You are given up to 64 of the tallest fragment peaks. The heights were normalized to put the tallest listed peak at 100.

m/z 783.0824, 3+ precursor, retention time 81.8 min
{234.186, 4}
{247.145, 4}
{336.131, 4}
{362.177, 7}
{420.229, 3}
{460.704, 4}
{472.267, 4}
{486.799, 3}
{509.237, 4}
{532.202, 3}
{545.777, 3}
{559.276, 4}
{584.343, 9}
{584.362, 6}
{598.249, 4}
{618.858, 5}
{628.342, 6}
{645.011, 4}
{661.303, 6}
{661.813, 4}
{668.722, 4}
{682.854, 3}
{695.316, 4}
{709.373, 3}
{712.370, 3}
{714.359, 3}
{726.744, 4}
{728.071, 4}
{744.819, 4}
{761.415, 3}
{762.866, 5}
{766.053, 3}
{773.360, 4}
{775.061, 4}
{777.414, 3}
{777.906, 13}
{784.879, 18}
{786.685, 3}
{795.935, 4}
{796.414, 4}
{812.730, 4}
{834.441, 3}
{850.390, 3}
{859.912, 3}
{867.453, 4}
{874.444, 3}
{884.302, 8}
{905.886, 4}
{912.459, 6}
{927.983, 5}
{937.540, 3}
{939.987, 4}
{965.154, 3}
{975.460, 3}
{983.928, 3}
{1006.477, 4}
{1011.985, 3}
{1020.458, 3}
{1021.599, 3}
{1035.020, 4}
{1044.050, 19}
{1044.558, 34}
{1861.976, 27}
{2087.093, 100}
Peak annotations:
y16(2+)	834.44
y18(2+)	939.99
b16(2+)	784.88
b20	2087.09
b20(2+)	1044.05
y18-NH3	1861.98
b20-H2O(2+)	1035.02
p-NH3(3+)	777.41
int PSSSLS	559.28
b20(2+)+i	1044.56
Peptide matches:
1. IFHAPNASAPSSSLSTFKDKNK | 30%
2. TPRGTEPQPQHPPTIELRHR | 15%
3. something else | 55%
The evidence is split between these peptides.
Neutral mass: 2346.225 Da

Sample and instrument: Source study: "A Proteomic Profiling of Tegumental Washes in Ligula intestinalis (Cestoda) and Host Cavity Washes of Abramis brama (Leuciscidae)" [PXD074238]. Sample details: extract: PBS wash with protease inhibitors. enzyme=trypsin. Acquisition was done on timsTOF Pro.